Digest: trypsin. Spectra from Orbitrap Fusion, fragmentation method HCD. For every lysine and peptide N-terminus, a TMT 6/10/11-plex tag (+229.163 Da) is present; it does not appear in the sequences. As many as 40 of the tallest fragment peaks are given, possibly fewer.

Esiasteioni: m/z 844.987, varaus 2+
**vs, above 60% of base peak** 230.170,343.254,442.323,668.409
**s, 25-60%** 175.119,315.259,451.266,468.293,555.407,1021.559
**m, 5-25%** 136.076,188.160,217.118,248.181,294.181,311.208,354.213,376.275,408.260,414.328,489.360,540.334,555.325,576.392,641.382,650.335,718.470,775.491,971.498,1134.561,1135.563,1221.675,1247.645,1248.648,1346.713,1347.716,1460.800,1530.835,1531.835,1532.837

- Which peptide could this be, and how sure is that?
  LVLYGMDISPPVR 99%

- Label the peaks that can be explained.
  - 230.170: intact tag
- 343.254: b1
- 668.409: y6
- 442.323: b2
- 451.266: y4-NH3
- 555.407: b3
- 315.259: a1
- 1021.559: b7
- 468.293: y4
- 175.119: y1
- 1347.716: y12 isotope
- 1248.648: y11 isotope
- 1135.563: y10 isotope
- 971.498: y9
- 1134.561: y10
- 1247.645: y11
- 1346.713: y12
- 718.470: b4
- 414.328: a2
- 775.491: b5
- 354.213: y3-NH3
- 555.325: y5
- 294.181: internal PPV
- 1221.675: b9
- 136.076: immonium Y

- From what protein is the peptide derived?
  Glutathione S transferase E2 (GstE2, Q7JYZ9), residues 5 to 17.

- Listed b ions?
  b1, b2, b3, b4, b5, b7 and b9.

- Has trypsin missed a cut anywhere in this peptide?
  None were missed.

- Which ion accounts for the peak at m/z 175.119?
  The peak at m/z 175.119 is assigned to y1, which represents the last residue (R), charge 1+.